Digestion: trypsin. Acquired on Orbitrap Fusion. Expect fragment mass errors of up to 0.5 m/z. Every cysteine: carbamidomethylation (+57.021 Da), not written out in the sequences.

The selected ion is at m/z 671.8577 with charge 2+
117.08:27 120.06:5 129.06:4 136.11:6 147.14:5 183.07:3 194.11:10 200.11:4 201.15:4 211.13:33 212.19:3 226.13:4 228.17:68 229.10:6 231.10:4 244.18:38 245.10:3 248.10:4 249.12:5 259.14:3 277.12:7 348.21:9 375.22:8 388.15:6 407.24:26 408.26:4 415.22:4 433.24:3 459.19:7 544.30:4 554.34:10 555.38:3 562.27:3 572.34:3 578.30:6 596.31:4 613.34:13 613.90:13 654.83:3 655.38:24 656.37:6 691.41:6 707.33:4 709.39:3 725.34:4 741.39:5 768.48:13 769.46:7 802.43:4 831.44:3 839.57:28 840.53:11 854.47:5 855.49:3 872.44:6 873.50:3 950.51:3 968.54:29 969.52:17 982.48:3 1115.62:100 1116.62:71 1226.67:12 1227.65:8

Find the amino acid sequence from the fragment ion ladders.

The precursor, m/z 671.8577 with charge state 2+, has neutral mass 1341.701 Da.

The y ions, taken from the C-terminus, build up from water plus a proton (19.018):
y1 147.14: +128.12 = K/Q
y2 244.18: +97.04 = P
y3 407.24: +163.06 = Y
y4 554.34: +147.10 = F
y5 655.38: +101.04 = T
y6 768.48: +113.10 = L/I
y7 839.57: +71.09 = A
y8 968.54: +128.97 = E
y9 1115.62: +147.08 = F
From the last y ion to the intact peptide (MH+): 227.09 = possibly A + R, or K/Q + V, or L/I + N (order not shown)

b series (read from the N-terminus; start 1.007, a proton):
b2 228.17: +227.16 = possibly A + R, or K/Q + V, or L/I + N (order not shown)
b3 375.22: +147.05 = F

Sequence with mass gaps: <gap 227.16>FEALTFYP(K/Q). Each L may be isoleucine.

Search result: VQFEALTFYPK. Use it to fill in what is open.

- VQ: calculated 227.127, observed 227.16
Calculated mass 1341.697 Da; observed 1341.701 Da.

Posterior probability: 0.99
Peak assignments: 120.06 = immonium F, 129.06 = y1-H2O, 136.11 = immonium Y, 147.14 = y1, 200.11 = a2, 211.13 = b2-NH3, 226.13 = y2-H2O, 228.17 = b2, 244.18 = y2, 375.22 = b3, 407.24 = y3, 408.26 = y3 M+1, 554.34 = y4, 555.38 = y4 M+1, 613.34 = y10-H2O++, 655.38 = y5, 656.37 = y5 M+1, 768.48 = y6, 769.46 = y6 M+1, 839.57 = y7, 840.53 = y7 M+1, 950.51 = y8-H2O, 968.54 = y8, 969.52 = y8 M+1, 1115.62 = y9, 1116.62 = y9 M+1, 1226.67 = y10-NH3, 1227.65 = y10-NH3 M+1